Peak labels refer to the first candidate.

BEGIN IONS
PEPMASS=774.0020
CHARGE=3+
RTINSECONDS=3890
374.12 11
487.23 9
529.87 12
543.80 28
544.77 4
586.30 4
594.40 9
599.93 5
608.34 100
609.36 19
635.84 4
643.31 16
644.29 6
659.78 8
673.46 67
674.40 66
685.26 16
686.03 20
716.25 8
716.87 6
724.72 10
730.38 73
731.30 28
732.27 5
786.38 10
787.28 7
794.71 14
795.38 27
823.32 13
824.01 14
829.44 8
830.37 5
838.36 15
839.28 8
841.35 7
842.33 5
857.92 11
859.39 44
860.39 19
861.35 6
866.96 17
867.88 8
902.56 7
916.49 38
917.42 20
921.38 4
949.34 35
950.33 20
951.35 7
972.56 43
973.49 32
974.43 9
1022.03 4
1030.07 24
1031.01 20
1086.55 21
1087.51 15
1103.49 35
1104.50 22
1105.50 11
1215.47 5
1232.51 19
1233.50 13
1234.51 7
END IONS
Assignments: b4 = 487.23; b6 +NE = 730.38; b14(2+) = 823.32; y9-H2O = 972.56; b10-H2O(2+) = 599.93; y11-H2O(2+) or b10(2+) = 608.34; b6 iso1 = 731.30
What it could be:
1) LEM[Oxidation]PNEDQNENNEAKC[Carbamidomethyl]LGAQ	90%
Molecular formula: C91H146N28O39S2
Intensity explained: 23%
Neutral mass: 2318.984 Da
Residues whose order the peaks leave open: L1-P4, N5-E6, D7-A14, K15-Q20

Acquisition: The digestion used trypsin. For these spectra the fragmentation method was CID. Fragment tolerance: 0.5 m/z.